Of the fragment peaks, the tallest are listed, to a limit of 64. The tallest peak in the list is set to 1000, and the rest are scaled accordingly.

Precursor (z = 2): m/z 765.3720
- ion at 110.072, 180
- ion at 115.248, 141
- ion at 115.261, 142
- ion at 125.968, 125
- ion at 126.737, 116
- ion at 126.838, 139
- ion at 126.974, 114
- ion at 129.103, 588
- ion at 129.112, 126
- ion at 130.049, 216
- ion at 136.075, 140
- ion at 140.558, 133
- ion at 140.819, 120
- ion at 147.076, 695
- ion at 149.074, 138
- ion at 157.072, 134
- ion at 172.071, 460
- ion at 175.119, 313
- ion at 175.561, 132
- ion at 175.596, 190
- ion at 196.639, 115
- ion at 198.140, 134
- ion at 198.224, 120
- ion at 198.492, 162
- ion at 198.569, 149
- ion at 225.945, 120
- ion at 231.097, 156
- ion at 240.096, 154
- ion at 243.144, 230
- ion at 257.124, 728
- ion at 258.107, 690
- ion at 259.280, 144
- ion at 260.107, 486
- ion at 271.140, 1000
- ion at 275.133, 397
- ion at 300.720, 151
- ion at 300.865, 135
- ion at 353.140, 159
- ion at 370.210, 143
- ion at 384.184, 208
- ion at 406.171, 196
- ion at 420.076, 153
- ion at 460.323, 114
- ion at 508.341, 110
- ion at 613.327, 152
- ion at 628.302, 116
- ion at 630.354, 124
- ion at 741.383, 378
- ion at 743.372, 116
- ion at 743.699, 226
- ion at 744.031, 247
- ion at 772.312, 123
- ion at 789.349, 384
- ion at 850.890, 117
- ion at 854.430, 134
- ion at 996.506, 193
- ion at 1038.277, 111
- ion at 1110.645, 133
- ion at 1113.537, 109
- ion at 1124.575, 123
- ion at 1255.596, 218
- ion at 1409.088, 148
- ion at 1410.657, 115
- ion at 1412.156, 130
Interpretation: NGVVKDQPSAQMQQ (0.99)
Monoisotopic mass: 1528.7304 Da | Share of listed intensity explained: 51% | Observed mass: 1528.729 Da
What each peak is:
147.076	y(1)
275.133	y(2)
406.171	y(3)
789.349	y(7)
172.071	b(2)
271.140	b(3)
370.210	b(4)
613.327	b(6)
741.383	b(7)
996.506	b(10)
1124.575	b(11)
1255.596	b(12)
628.302	b(12) 2+
130.049	y(1)-NH3
257.124	y(2)-H2O
258.107	y(2)-NH3
772.312	y(7)-NH3
243.144	a(3)
260.107	internal QM
384.184	internal QPSA

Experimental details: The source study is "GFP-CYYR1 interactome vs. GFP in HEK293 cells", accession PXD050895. The sample under study is from Homo sapiens. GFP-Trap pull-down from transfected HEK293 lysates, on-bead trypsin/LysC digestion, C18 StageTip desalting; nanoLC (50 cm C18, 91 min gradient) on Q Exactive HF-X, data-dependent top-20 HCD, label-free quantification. The proteins were cleaved with trypsin. How were the spectra acquired? On Q Exactive HF-X, using HCD.